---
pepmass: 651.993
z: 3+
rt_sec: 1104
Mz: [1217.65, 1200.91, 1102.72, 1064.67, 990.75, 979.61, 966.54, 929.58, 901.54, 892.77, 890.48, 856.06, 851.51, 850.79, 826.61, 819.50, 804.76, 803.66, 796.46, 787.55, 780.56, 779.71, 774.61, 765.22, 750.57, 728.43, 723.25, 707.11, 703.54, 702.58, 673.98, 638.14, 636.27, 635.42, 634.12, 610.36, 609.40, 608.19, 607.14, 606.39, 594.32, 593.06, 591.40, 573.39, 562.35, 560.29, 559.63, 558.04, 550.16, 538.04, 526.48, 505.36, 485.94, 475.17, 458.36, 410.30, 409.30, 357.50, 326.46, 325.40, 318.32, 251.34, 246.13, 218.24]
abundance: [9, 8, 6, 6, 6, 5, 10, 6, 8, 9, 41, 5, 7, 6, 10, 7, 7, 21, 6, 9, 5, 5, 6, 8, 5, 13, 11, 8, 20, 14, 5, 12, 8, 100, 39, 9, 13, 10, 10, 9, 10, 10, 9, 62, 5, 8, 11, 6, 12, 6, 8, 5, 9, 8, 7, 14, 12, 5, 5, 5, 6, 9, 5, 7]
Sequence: NMYSILENVSTEPTSLR
Confidence in the match: high
Also possible: nothing close
Matched intensity: 28%; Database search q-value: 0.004
Peak annotations: y5 at 573.39 | y6 at 702.58 | y7 at 803.66 | b2 at 246.13 | b3 at 409.30 | b5 at 609.40 | b7 at 851.51 | b9 at 1064.67 | y4-H2O at 458.36 | b5-H2O at 591.40 | a2 at 218.24 | y8 or b16²⁺ at 890.48 | y7 iso1 at 804.76

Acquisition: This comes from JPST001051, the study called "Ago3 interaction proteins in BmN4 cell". Derived from Bombyx mori. Recorded for this sample: strain: BmN4; material: cell lysate; extract: anti-Ago3 immunoprecipitate. Protease: trypsin. Precursors were fragmented using CID; instrument: LTQ Orbitrap Velos. Fragment m/z values are accurate only to about 0.5.